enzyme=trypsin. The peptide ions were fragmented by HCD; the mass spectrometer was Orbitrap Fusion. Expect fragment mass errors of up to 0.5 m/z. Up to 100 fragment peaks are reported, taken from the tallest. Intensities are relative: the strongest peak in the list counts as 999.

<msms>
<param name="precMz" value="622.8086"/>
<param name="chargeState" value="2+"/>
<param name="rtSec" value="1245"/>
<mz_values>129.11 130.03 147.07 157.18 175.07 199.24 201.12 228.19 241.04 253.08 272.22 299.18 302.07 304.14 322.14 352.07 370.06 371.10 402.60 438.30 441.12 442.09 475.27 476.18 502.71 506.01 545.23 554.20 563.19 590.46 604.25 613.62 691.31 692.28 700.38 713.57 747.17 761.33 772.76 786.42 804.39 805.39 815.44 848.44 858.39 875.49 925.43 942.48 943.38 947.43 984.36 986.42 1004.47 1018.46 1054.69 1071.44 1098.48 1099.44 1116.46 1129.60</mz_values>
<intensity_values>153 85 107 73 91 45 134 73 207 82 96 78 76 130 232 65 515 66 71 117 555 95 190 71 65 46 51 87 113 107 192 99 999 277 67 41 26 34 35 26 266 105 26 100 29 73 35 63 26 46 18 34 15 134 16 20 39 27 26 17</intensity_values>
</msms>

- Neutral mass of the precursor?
  The neutral mass is 1243.603 Da, from (m/z − 1.00728) × 2.

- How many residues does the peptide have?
  Residue count: 11.

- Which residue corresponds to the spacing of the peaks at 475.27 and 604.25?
  The match is glutamate (E): gap 128.98, residue mass 129.04.

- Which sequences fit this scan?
  [Gln->pyro-Glu]-QEEAISEATRK
How sure: 99%

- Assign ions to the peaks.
    147.07 y1
  475.27 y4
  604.25 y5
  691.31 y6
  804.39 y7
  402.60 y7^2+
  875.49 y8
  438.30 y8^2+
  1004.47 y9
  502.71 y9^2+
  241.04 b2
  370.06 b3
  441.12 b4
  554.20 b5
  942.48 b9
  1098.48 b10
  129.11 y1-H2O
  786.42 y7-H2O
  858.39 y8-NH3
  986.42 y9-H2O
  1116.46 y10-NH3
  352.07 b3-H2O
  925.43 b9-NH3
  613.62 precursor-H2O^2+
  371.10 b3 isotope
  442.09 b4 isotope
  476.18 y4 isotope
  692.28 y6 isotope
  805.39 y7 isotope
  943.38 b9 isotope
  1099.44 b10 isotope